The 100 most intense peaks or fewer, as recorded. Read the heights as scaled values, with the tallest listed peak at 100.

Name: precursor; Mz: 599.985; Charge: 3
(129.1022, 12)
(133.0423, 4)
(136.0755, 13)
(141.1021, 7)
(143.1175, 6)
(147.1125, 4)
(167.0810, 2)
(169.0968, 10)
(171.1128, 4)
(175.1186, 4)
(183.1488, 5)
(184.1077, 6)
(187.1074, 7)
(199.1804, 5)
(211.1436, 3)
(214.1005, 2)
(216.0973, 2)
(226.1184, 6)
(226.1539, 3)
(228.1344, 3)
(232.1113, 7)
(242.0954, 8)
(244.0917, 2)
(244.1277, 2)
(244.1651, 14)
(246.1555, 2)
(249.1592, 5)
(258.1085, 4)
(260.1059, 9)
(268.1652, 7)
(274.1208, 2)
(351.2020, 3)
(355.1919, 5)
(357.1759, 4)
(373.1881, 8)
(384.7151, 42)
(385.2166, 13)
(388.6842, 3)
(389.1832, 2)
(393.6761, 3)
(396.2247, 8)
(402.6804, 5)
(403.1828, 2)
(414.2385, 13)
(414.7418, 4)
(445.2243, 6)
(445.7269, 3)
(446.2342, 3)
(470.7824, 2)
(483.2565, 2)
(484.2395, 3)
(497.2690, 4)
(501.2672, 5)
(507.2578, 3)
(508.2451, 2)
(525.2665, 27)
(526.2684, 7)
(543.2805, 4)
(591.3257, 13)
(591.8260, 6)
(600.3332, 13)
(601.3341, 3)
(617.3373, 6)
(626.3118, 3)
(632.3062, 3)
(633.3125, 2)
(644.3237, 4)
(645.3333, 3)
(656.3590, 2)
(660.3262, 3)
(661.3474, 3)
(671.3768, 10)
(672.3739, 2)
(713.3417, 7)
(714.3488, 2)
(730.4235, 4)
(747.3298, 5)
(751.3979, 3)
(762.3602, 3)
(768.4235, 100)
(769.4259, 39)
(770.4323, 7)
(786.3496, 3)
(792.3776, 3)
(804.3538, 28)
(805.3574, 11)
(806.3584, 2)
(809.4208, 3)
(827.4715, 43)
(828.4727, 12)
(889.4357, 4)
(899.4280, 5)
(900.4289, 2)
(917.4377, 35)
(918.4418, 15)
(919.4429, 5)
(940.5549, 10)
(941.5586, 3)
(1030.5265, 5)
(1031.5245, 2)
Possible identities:
1. GLDKETC[Carbamidomethyl]LIPAVQEPK (99%)
Modified residues: carbamidomethylation on C7; Chemical formula: C78H132N20O26S; Theoretical neutral mass: 1796.9342 Da; Backbone bonds with an ion: 12 of 15
Labelled peaks:
m/z 768.4235: y7
m/z 384.7151: y7^2+
m/z 769.4259: y7 13C
m/z 917.4377: b8
m/z 804.3538: b7
m/z 525.2665: b5-H2O
m/z 918.4418: b8 13C
m/z 244.1651: y2
m/z 414.2385: b4
m/z 385.2166: y7^2+ 13C
m/z 129.1022: y1-H2O
m/z 805.3574: b7 13C
m/z 671.3768: y6
m/z 169.0968: int. PA
m/z 396.2247: b4-H2O
m/z 187.1074: y3^2+
m/z 770.4323: y7 13C2
m/z 141.1021: int. PA-CO
m/z 526.2684: b5-H2O 13C
m/z 268.1652: int. PAV
m/z 143.1175: a2
m/z 355.1919: y3-H2O
m/z 899.4280: b8-H2O
m/z 1030.5265: b9
m/z 919.4429: b8 13C2
m/z 183.1488: int. IP-CO
m/z 402.6804: b7^2+
m/z 501.2672: y4
m/z 543.2805: b5
m/z 171.1128: b2
m/z 258.1085: int. QE
m/z 147.1125: y1
m/z 644.3237: b6
m/z 357.1759: int. VQE
m/z 133.0423: imm(C(cam))
m/z 889.4357: a8
m/z 393.6761: b7-H2O^2+
m/z 786.3496: b7-H2O
m/z 484.2395: y4-NH3
m/z 645.3333: b6 13C
m/z 228.1344: int. VQ
m/z 226.1539: y2-H2O
m/z 211.1436: int. IP
m/z 626.3118: b6-H2O
m/z 751.3979: y7-NH3
m/z 806.3584: b7 13C2
m/z 672.3739: y6 13C
m/z 1031.5245: b9 13C
m/z 900.4289: b8-H2O 13C
m/z 403.1828: b7^2+ 13C
m/z 244.1277: int. DK
m/z 483.2565: y4-H2O
m/z 274.1208: int. C[Carbamidomethyl]L

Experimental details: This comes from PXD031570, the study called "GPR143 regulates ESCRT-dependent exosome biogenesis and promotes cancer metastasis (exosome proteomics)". The sample under study is from Homo sapiens. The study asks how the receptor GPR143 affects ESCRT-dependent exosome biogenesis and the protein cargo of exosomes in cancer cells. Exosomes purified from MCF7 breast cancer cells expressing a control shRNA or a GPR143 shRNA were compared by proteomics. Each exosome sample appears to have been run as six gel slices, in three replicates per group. The sample: strain: MCF7; material: exosomes. MS/MS acquired on Q Exactive.